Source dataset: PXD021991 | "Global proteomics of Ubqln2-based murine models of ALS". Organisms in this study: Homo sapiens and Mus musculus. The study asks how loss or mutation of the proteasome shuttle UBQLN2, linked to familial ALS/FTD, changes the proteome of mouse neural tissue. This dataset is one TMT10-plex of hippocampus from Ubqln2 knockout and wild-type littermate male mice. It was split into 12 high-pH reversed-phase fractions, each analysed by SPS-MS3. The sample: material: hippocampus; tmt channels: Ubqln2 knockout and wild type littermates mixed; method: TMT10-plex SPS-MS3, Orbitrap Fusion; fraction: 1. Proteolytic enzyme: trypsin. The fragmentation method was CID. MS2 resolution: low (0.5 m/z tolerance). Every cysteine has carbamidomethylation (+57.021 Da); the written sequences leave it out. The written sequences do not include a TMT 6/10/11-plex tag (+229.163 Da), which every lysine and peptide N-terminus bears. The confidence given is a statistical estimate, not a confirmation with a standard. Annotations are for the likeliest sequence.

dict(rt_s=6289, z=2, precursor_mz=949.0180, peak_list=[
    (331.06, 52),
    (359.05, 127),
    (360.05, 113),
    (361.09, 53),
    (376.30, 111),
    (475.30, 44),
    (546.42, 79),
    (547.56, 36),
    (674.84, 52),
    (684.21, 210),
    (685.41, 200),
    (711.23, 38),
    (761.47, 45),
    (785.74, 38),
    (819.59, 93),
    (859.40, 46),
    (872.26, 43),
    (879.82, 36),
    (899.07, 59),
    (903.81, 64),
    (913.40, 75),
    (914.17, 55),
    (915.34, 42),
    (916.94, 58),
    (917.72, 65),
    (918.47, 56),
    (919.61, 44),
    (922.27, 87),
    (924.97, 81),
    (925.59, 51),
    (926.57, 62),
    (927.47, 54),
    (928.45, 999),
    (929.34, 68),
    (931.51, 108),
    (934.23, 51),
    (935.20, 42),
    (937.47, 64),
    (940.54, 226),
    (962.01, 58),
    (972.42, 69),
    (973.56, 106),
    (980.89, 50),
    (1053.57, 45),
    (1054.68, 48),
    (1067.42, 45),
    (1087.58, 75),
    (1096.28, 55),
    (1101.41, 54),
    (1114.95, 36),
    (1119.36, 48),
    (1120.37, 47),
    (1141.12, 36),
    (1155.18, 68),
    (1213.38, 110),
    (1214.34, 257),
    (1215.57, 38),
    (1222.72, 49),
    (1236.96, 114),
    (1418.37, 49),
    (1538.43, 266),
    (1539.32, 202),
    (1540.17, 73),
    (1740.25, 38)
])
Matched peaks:
y3: 360.05
y9: 972.42
y12: 1213.38
b1: 359.05
b4: 684.21
a1: 331.06
Shortlist:
1. EPLDLGAPISSLDGQR (confidence 90%)
Modified residues: only the fixed ones
Calculated monoisotopic mass: 1896.0155 Da
Matched intensity: 12%
Backbone bonds with an ion: 4 of 15
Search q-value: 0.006